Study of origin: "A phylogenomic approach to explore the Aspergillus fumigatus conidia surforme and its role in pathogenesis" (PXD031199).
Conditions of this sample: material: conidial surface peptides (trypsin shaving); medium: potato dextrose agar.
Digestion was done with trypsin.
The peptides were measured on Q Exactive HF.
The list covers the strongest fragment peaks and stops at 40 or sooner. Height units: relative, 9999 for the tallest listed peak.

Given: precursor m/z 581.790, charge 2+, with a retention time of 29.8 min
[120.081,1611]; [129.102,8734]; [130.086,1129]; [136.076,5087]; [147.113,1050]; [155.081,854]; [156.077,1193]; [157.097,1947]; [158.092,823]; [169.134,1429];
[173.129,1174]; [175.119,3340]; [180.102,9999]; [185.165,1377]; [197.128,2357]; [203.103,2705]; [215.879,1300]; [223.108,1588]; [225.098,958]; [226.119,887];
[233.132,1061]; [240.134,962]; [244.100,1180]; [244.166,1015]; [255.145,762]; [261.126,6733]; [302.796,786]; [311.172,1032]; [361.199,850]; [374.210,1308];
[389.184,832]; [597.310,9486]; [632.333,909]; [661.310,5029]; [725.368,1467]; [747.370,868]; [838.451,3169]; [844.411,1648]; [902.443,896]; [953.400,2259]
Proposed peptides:
  LM(+15.99)LQPGQM(+15.99)GR (prob. 0.90)
Formula: C47H83N15O15S2
Explained intensity: 40%
Cleavages seen: 4 of 9
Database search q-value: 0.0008
Order not shown by the fragments: L1-M2, P5-G9
Identified fragments:
- y(1)-NH3, 158.092
- y(1), 175.119
- b(2)-CH4SO, 197.128
- a(2), 233.132
- b(2), 261.126
- b(3), 374.210
- internal M(+15.99)LQ, 389.184
- y(6)-CH4SO, 597.310
- y(6), 661.310
- y(7)-CH4SO, 725.368
- y(8)-CH4SO, 838.451
- y(8), 902.443